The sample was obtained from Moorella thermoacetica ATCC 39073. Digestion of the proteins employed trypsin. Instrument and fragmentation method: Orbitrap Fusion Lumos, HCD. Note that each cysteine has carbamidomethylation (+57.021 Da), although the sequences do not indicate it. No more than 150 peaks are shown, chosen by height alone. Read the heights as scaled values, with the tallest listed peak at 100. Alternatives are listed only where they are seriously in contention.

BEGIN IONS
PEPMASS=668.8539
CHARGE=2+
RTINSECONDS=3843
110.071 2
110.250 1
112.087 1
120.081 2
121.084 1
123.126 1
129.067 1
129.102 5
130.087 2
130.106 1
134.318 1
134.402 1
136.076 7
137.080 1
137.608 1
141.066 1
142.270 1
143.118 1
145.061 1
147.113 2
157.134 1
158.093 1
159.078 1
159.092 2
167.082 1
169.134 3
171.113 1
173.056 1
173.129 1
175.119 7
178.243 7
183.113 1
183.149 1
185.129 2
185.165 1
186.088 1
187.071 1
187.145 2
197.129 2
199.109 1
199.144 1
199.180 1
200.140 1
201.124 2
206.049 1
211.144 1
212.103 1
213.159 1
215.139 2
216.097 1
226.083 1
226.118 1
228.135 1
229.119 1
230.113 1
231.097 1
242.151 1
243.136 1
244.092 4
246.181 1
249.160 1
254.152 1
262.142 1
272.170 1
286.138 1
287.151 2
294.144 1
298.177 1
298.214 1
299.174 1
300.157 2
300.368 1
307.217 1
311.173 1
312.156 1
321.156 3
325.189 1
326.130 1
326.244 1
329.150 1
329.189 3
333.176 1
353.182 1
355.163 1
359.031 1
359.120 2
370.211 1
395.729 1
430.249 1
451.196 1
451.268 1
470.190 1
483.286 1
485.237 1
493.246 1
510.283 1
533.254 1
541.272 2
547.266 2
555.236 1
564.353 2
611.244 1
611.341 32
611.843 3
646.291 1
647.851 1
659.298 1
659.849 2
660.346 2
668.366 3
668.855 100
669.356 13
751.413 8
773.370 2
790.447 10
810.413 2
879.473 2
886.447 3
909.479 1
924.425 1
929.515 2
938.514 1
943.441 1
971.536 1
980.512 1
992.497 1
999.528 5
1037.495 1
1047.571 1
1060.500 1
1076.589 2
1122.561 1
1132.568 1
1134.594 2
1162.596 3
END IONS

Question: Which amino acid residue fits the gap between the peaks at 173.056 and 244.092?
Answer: Here the gap is 71.036, a match for alanine (A) with its residue mass of 71.037.

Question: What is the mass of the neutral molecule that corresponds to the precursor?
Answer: 1335.693 Da, the result of (m/z minus 1.00728) times 2.

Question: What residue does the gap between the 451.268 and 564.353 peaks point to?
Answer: Gap of 113.085 observed, consistent with residue mass 113.084 for leucine or isoleucine (L/I).

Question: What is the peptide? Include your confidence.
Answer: DGAFRPELLYR
Probability correct: 99%

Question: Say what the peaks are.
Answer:
- 175.12: y1
- 451.27: y3
- 564.35: y4
- 790.45: y6
- 395.73: y6^2
- 611.34: y10^2
- 173.06: b2
- 244.09: b3
- 547.27: b5
- 773.37: b7
- 886.45: b8
- 999.53: b9
- 1162.60: b10
- 158.09: y1-NH3
- 321.16: y2-NH3
- 929.52: y7-NH3
- 1076.59: y8-NH3
- 226.08: b3-H2O
- 145.06: a2
- 216.10: a3
- 971.54: a9
- 1134.59: a10
- 659.85: precursor-H2O^2
- 660.35: precursor-NH3^2
- 668.86: precursor^2
- 129.07: internal-GA
- 215.14: internal-EL-CO
- 243.14: internal-EL
- 112.09: R-NH3 immonium
- 120.08: F immonium
- 136.08: Y immonium
- 121.08: F immonium iso1
- 137.08: Y immonium iso1
- 611.84: y10^2 iso1
- 669.36: precursor^2 iso1